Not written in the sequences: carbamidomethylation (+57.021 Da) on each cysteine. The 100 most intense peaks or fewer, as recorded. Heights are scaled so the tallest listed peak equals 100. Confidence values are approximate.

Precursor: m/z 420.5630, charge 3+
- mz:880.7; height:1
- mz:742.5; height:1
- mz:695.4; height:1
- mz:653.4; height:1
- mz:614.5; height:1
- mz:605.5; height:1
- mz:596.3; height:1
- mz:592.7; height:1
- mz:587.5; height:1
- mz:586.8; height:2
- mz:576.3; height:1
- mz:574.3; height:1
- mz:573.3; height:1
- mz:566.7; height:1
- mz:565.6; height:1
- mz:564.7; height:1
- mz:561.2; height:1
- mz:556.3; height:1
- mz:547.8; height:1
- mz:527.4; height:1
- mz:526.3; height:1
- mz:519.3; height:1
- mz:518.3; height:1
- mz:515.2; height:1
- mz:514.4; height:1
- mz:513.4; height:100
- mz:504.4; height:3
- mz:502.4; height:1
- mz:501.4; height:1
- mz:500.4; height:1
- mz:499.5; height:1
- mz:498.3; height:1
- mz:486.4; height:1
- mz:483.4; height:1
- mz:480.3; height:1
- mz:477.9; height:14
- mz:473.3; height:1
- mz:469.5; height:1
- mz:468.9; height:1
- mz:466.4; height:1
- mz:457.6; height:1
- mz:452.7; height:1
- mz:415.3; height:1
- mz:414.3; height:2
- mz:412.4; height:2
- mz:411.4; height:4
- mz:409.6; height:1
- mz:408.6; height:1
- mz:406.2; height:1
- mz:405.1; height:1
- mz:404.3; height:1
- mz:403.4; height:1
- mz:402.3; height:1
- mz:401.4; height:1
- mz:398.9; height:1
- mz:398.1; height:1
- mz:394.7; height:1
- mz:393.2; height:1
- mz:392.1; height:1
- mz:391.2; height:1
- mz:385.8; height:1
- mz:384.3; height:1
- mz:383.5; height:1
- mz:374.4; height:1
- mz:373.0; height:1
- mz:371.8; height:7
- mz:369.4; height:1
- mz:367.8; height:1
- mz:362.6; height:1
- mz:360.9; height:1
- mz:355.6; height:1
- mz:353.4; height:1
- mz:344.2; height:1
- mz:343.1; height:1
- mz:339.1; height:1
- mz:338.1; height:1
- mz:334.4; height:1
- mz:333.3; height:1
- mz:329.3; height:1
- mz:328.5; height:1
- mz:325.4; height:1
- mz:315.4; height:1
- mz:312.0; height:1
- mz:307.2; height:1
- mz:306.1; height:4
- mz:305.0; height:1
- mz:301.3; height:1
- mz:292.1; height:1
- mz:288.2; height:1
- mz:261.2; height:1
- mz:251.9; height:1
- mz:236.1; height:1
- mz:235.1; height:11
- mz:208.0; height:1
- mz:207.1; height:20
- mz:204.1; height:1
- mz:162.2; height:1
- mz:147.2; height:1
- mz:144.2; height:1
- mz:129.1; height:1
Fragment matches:
* 371.8 = y(7)^2
* 477.9 = y(9)^2
* 513.4 = y(10)^2
* 586.8 = y(11)^2
* 235.1 = b(2)
* 306.1 = b(3)
* 504.4 = y(10)-H2O^2
* 207.1 = a(2)
ID: SFALVGGEHSKK
How sure: strong
Alternatives: -
Molecular formula: C56H90N16O17 | Calculated monoisotopic mass: 1258.6670 Da | Mass error: +0.1 ppm | Share of listed intensity explained: 78% | Backbone bonds with an ion: 4 of 11 | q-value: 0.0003 | From protein: Catabolite control protein A (ccpA, P67655) | Precursor neutral mass: 1258.667 Da | Order taken from the database: L4-V5, G6-K12

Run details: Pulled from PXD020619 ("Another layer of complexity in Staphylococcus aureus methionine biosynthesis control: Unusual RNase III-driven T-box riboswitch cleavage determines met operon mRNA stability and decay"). Origin (species): Staphylococcus aureus subsp. aureus str. Newman. Recorded for this sample: strain: Newman; material: cells; medium: chemically defined medium without methionine; treatment: methionine addition after methionine deprivation; dose: 10 mM methionine; time: 60 min after methionine addition; method: Orbitrap Elite, label-free. Proteins were subjected to digestion with trypsin. Fragmentation used: CID. Fragment m/z values are accurate only to about 0.5.